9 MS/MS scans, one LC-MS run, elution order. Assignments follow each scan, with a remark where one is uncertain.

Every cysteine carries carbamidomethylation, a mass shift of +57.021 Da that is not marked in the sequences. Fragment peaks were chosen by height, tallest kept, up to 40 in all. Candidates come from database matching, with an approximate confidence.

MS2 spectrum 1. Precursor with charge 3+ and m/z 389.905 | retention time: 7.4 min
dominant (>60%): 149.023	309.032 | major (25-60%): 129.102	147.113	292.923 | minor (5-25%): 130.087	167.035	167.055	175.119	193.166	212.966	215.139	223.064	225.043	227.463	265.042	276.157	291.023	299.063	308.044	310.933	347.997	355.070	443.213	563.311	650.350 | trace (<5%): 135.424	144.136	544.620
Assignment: unidentified

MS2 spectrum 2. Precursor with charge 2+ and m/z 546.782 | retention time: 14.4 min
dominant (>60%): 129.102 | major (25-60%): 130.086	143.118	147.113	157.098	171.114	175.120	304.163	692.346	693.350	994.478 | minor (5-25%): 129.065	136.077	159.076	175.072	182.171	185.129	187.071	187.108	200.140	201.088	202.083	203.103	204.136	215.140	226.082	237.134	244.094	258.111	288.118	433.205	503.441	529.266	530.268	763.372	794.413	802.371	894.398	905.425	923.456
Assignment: unknown

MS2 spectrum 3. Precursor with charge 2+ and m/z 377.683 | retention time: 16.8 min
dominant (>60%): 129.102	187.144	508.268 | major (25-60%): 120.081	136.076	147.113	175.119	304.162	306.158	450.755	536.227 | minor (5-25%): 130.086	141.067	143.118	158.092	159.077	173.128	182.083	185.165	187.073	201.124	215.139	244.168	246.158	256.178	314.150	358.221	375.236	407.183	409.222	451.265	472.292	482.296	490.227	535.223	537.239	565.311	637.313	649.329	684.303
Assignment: none found

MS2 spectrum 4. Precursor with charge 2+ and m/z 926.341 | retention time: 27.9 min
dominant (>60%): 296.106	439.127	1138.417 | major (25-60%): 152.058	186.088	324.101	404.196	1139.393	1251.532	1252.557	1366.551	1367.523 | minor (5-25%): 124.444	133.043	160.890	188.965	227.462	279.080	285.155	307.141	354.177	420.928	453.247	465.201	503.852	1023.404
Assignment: no peptide assigned

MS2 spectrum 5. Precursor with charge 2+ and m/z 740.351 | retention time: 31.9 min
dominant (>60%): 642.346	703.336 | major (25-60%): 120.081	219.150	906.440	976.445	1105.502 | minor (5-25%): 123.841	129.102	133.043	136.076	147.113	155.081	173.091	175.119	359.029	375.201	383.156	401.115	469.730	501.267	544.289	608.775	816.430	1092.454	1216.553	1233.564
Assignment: VFQECLPNSTER
Reliability: 98%
Residues whose order the peaks leave open: V1-F2, P7-E11
Assigned peaks:
mz,ion
120.081,imm(F)
133.043,imm(C(cam))
175.119,y1
219.150,a2
375.201,b3
608.775,y10-NH3^2
703.336,y6
816.430,y7
976.445,y8
1105.502,y9
1233.564,y10

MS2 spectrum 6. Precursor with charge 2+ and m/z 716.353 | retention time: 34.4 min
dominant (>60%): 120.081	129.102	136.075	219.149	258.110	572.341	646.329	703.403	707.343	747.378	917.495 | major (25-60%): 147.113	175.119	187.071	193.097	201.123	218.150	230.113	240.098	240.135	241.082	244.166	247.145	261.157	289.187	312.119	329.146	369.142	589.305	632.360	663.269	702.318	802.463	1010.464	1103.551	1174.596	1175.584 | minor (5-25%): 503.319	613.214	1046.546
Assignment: no confident match

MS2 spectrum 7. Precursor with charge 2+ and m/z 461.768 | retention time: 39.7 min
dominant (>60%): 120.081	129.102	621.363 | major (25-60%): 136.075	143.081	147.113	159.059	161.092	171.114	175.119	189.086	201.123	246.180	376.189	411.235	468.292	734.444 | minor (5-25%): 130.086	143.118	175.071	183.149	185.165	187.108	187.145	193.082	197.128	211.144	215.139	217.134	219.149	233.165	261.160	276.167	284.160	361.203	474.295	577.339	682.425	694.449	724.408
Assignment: TSIFLDVK
Reliability: 99%
Residues whose order the peaks leave open: none
Assigned peaks:
mz,ion
120.081,imm(F)
129.102,y1-H2O
130.086,y1-NH3
147.113,y1
161.092,a2
189.086,b2
201.123,int(SI)
233.165,int(IF-CO)
246.180,y2
261.160,int(IF)
284.160,b3-H2O
361.203,y3
411.235,y7^2
474.295,y4
621.363,y5
734.444,y6

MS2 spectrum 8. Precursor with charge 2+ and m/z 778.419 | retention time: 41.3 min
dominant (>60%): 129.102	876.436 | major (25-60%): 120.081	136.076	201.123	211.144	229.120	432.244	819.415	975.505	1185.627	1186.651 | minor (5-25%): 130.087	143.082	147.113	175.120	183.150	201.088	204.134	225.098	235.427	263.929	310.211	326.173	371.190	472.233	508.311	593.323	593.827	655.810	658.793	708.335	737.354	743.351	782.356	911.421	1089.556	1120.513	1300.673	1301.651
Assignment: AAIDPLVGPQAYQGR
Reliability: 98%
Residues whose order the peaks leave open: P5-L6, P9-G14
Assigned peaks:
mz,ion
136.076,imm(Y)
143.082,b2
175.120,y1
326.173,int(IDP)
371.190,b4
593.323,y11^2
593.827,y11^2 M+1
819.415,y7
876.436,y8
975.505,y9
1300.673,y12

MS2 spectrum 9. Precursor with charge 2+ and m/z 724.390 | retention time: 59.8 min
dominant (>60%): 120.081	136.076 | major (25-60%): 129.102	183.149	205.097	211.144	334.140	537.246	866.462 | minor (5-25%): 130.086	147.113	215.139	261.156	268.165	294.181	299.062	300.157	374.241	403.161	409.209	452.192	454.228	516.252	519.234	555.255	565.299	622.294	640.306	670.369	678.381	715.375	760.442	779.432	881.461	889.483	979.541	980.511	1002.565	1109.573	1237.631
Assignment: LPQDLSQCLVFK
Reliability: 85%
Residues whose order the peaks leave open: L1-P2, S6-V10
Assigned peaks:
mz,ion
120.081,imm(F)
129.102,y1-H2O
130.086,y1-NH3
147.113,y1
183.149,a2
211.144,b2
294.181,y2
454.228,b4
715.375,parent-H2O^2
881.461,y7
1109.573,y9
1237.631,y10

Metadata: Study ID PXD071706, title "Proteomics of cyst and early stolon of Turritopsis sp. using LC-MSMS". Cysts and early stolons lysed, reduced/alkylated, proteolytically digested and cleaned up; label-free LC-MS/MS on an Orbitrap instrument; data processed in Proteome Discoverer. Experimental condition: organism: Turritopsis sp; material: early stolon; treatment: mechanical injury. The peptides come from proteins digested with trypsin. The measurements used LTQ Orbitrap as the mass spectrometer and HCD for fragmentation.